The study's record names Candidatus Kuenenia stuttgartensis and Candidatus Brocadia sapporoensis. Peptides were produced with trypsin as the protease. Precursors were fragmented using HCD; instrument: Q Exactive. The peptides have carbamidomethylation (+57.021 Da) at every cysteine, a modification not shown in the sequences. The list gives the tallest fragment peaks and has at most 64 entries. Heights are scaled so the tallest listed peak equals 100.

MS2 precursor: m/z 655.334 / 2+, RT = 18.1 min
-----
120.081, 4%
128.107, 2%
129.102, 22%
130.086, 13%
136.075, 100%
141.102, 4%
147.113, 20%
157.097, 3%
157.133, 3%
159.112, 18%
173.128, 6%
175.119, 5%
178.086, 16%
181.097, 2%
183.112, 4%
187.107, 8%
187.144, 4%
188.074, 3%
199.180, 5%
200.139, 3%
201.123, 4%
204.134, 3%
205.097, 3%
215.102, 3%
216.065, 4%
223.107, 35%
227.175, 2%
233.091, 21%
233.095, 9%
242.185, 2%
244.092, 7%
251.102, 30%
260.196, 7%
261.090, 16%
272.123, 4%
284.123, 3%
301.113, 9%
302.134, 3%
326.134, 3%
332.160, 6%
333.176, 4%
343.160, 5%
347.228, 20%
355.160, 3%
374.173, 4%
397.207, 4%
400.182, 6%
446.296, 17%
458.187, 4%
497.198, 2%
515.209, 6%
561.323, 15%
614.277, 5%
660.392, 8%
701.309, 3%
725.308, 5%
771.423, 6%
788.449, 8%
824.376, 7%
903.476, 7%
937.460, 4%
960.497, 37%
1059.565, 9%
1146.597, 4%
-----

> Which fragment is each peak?
147.113 = y1, 260.196 = y2, 347.228 = y3, 446.296 = y4, 561.323 = y5, 660.392 = y6, 788.449 = y7, 903.476 = y8, 960.497 = y9, 1059.565 = y10, 1146.597 = y11, 251.102 = b2, 129.102 = y1-H2O, 130.086 = y1-NH3, 242.185 = y2-H2O, 771.423 = y7-NH3, 233.091 = b2-H2O, 332.160 = b3-H2O, 223.107 = a2, 157.097 = int. VG, 159.112 = int. SV-CO, 173.128 = int. SI-CO, 183.112 = int. SI-H2O, 187.107 = int. SV, 201.123 = int. SI, 215.102 = int. VD, 244.092 = int. DQ, 272.123 = int. VGD, 284.123 = int. DVS-H2O, 301.113 = int. GDQ, 302.134 = int. DVS, 343.160 = int. DQV, 400.182 = int. VGDQ, 458.187 = int. DQVD, 136.075 = imm Y

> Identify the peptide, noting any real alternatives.
YSVGDQVDVSIK, 99%

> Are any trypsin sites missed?
None were missed.

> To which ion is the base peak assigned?
Peak m/z 136.075 -> imm Y: the immonium ion of tyrosine.

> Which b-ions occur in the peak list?
b2.

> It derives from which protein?
Large ribosomal subunit protein bL19 (RPL19, Q1Q245, Kuenenia stuttgartiensis), residues 24 to 35.